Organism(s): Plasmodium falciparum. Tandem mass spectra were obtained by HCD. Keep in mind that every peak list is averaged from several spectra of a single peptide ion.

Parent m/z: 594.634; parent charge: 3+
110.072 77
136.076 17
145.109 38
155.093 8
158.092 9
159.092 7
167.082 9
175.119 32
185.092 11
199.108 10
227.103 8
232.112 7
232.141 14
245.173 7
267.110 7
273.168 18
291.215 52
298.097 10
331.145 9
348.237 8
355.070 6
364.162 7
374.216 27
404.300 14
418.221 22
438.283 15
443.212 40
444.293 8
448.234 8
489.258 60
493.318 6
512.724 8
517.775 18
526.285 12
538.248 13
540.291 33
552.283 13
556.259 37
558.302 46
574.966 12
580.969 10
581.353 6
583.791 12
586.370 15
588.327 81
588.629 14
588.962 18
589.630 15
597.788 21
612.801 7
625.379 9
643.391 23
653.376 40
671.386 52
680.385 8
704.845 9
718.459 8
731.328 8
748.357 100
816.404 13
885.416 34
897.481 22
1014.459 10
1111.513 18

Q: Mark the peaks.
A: {"175.12": "y1+", "232.14": "y2+", "418.22": "y3+", "489.26": "y4+", "588.33": "y5+", "748.36": "y6+", "885.42": "y7+", "443.21": "y7++", "1014.46": "y8+", "1111.51": "y9+", "556.26": "y9++", "612.80": "y10++", "704.85": "y12++", "273.17": "b1+", "374.22": "b2+", "558.30": "b4+", "671.39": "b5+", "897.48": "b7+", "517.78": "b8++", "597.79": "b9++", "158.09": "y1-NH3+", "731.33": "y6-NH3+", "540.29": "b4-H2O+", "653.38": "b5-H2O+", "245.17": "a1+", "643.39": "a5+", "588.63": "parent-H2O+++", "588.96": "parent-NH3+++", "167.08": "PS-H2O internal", "185.09": "PS internal", "199.11": "TP internal", "227.10": "PE internal", "267.11": "EH internal", "298.10": "HC[+57.0215] internal", "331.15": "C[+57.0215]VA internal", "364.16": "PEH internal", "110.07": "imm H", "159.09": "imm W", "145.11": "whole tag"}

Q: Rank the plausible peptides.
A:
- [+144.1021]-QTPSLPEHC[+57.0215]VAWGR - 99%